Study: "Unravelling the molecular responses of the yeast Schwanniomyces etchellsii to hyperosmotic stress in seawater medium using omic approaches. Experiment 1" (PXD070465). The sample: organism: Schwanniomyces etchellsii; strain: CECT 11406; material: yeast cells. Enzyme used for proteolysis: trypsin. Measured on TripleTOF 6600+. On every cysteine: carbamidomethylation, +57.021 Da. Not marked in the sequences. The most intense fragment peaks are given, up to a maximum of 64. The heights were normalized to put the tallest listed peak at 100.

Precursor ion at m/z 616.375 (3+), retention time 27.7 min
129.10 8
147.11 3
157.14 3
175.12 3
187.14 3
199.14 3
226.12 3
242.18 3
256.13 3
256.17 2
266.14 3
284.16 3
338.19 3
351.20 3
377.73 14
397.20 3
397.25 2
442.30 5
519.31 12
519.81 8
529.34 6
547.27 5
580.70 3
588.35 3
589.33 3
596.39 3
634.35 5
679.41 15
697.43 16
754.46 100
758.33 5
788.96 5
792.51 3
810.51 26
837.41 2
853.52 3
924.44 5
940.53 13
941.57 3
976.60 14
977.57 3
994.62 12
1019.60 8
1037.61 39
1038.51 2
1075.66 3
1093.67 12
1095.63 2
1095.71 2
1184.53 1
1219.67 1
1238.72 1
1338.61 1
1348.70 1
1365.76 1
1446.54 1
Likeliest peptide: KVTLPASLPSVPQQLLR
Est. probability: 0.90
Alternative assignments: nothing close
Modified residues: none
Elemental formula: C84H147N23O23
Calculated mass: 1846.1040 Da
Intensity explained: 69%
Bond coverage: 7 of 16
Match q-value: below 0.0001
Observed mass: 1846.103 Da
Residues whose order the peaks leave open: K1-L4, P5-S7, P9-S10, P12-Q13, Q14-L16
Fragment matches: 175.12 y1; 256.13 PAS internal; 284.16 PSV internal; 377.73 y6++; 442.30 b4; 519.31 y9++; 529.34 y4; 679.41 b7-H2O; 697.43 b7; 754.46 y6; 792.51 b8-H2O; 810.51 b8; 853.52 y7; 976.60 b10-H2O; 977.57 b10-NH3; 1019.60 y9-H2O; 1037.61 y9; 1075.66 b11-H2O; 1093.67 b11